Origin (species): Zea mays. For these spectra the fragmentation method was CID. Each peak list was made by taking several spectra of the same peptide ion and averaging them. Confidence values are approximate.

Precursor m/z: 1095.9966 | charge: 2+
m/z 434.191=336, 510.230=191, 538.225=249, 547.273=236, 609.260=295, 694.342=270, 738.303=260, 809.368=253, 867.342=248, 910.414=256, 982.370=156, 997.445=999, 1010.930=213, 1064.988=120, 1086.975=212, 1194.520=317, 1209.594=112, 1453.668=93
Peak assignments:
y4: 434.191
y5 +L: 547.273
y6 +F: 694.342
y7 +D: 809.368
y8 +T: 910.414
y9 +S: 997.445
y11 +LV: 1209.594
y13 +ED: 1453.668
y18 2+: 1010.930
b5: 538.225
b6 +A: 609.260
b7 +E: 738.303
b8 +E: 867.342
b9 +D: 982.370
b11 +LV: 1194.520
a5: 510.230
prec-H2O 2+: 1086.975
Match: GIM[+15.9949]GYAEEDLVSTDFLGDSR 0.99
Chemical formula: C93H143N23O36S
Matched intensity: 98%
Bond coverage: 12 of 19